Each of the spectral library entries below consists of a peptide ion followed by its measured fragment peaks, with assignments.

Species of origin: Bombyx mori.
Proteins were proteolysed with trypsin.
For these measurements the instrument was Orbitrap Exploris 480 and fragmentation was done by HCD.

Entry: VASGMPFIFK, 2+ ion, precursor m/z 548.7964
115.087(49),
119.049(45),
120.081(433) immonium F,
129.102(174) y1-H2O,
130.086(66) y1-NH3,
133.043(45),
136.076(999),
143.118(769) a2,
147.113(132) y1,
158.093(42),
159.076(47),
159.092(80),
161.056(78),
169.097(47),
169.133(41),
171.113(436) b2,
175.119(151),
181.097(90),
197.128(48),
198.087(55),
215.103(124),
217.134(128),
233.165(41),
243.097(68),
245.129(339),
261.160(38),
262.155(50),
271.140(40),
276.102(41) int(SGM),
294.182(202) y2,
304.057(51),
304.166(43),
322.188(104),
324.180(50),
330.219(58),
358.213(199) int(PFI),
407.265(122) y3,
451.233(218),
452.229(49),
477.289(46),
505.283(51) int(PFIF),
520.224(94),
522.304(40),
554.334(38) y4,
557.311(48),
619.357(264),
633.300(56),
647.352(365),
651.388(507) y5,
682.202(74),
724.356(95),
728.372(42),
742.362(43),
766.425(51),
782.425(48) y6,
794.425(62),
839.451(83) y7,
897.427(55),
926.482(276) y8,
936.471(42),
956.461(151),
966.447(137),
984.460(84),
997.518(123) y9
Conf.: 0.99

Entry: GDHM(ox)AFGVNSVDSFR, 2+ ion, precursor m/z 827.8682
156.077(84),
175.119(254) y1,
199.181(476),
221.104(128),
227.176(281),
282.119(108) a3,
285.102(102) int(HM(ox)),
292.104(463) b3-H2O,
298.212(55),
304.152(69),
305.182(69),
306.186(70),
310.115(909) b3,
365.157(136),
376.221(90),
393.152(244) b4-CH4SO,
409.220(524) y3,
439.141(60) b4-H2O,
446.180(55),
457.151(370) b4,
464.189(202) b9-H2O^2,
500.190(67) a5,
524.253(96),
528.188(267) b5,
578.292(98),
583.264(70),
611.258(160) b6-CH4SO,
623.315(59) y5,
647.259(78) a6,
668.280(66) b7-CH4SO,
675.253(114) b6,
692.370(61),
709.846(198) y13-CH4SO^2,
710.347(313) y6,
732.274(55) b7,
741.843(138) y13^2,
767.355(90),
786.863(98),
787.362(111),
795.871(285) parent-CH4SO^2,
809.424(104),
818.862(56) parent-H2O^2,
819.432(66),
820.434(76),
824.391(377) y7,
923.460(183) y8,
949.475(82),
980.481(983) y9,
1049.515(56),
1050.525(102),
1051.527(117),
1127.550(829) y10,
1136.553(100),
1137.553(207),
1138.557(279),
1198.588(999) y11,
1268.597(54),
1269.596(123),
1281.623(529) y12-CH4SO,
1345.623(166) y12,
1355.636(81),
1356.629(209),
1426.680(88),
1427.666(367)
Conf.: 0.99

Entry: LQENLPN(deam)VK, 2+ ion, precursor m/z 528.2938
110.071(80),
120.081(30),
129.102(233) y1-H2O,
130.086(114) y1-NH3,
131.118(663),
136.076(51),
147.113(339) y1,
173.129(116),
187.108(33),
197.129(32),
200.140(32) int(NL-CO),
201.124(89),
208.097(97),
213.087(128) int(PN(deam)),
214.156(42) a2,
225.124(247) b2-NH3,
226.082(31) int(EN-H2O),
228.135(43) int(NL),
228.171(46) y2-H2O,
230.115(37) int(QE-CO),
240.098(27) int(QE-H2O),
241.083(58),
242.150(410) b2,
244.093(147) int(EN),
246.181(759) y2,
258.111(46) int(QE),
284.161(122),
311.172(34),
312.155(185) int(PN(deam)V),
326.173(61) int(LPN(deam)),
330.165(52),
339.165(60) int(ENL-H2O),
343.199(27) y6^2,
355.125(214),
357.178(129) int(ENL),
361.208(171) y3,
371.192(50) b3,
372.148(46),
423.190(35),
440.249(134) y4-H2O,
458.261(999) y4,
462.742(88) y8-H2O^2,
467.224(40) b4-H2O,
468.210(92) b4-NH3,
484.287(31),
485.236(64) b4,
553.317(26),
569.253(41),
571.344(81) y5,
598.319(42) b5,
668.353(40),
679.307(69),
685.391(133) y6,
697.327(32),
713.360(35),
796.420(84) y7-H2O,
797.413(40),
804.425(26),
814.432(378) y7,
853.423(24),
854.429(36),
919.448(35),
925.463(148) y8-NH3,
942.497(51) y8
Conf.: 0.90